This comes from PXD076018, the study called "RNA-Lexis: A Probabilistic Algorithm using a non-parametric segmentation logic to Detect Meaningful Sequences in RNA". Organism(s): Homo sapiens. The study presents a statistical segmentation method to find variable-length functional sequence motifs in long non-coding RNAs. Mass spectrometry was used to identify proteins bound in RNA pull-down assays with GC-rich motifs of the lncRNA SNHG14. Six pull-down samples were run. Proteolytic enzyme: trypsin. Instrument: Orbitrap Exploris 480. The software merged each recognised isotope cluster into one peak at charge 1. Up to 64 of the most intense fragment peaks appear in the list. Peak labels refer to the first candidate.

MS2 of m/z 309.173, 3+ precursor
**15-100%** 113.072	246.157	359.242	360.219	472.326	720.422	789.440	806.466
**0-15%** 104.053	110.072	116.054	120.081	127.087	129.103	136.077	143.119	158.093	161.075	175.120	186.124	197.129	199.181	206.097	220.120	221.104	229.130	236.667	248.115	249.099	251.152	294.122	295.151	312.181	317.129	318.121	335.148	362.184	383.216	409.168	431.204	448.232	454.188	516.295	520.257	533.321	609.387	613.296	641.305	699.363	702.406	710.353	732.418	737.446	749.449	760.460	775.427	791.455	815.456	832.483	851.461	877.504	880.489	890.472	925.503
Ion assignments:
* 104.053 = immonium M
* 110.072 = immonium H
* 158.093 = y1-NH3
* 161.075 = a1
* 175.120 = y1
* 229.130 = y2-NH3
* 236.667 = y4++
* 246.157 = y2
* 317.129 = b2
* 359.242 = y3
* 454.188 = b3
* 472.326 = y4
* 609.387 = y5
* 720.422 = y6-NH3
* 737.446 = y6
* 925.503 = prec
Potential peptides:
#1 [Carbamidomethyl]-MQHLIAR (85%)
#2 M[Carbamidomethyl]QHLIAR (5%)
PTMs: carbamidomethylation on the N-terminus
Chemical formula: C39H68N14O10S
Share of listed intensity explained: 37%
Organism: Homo sapiens
Residues the ladder does not order: none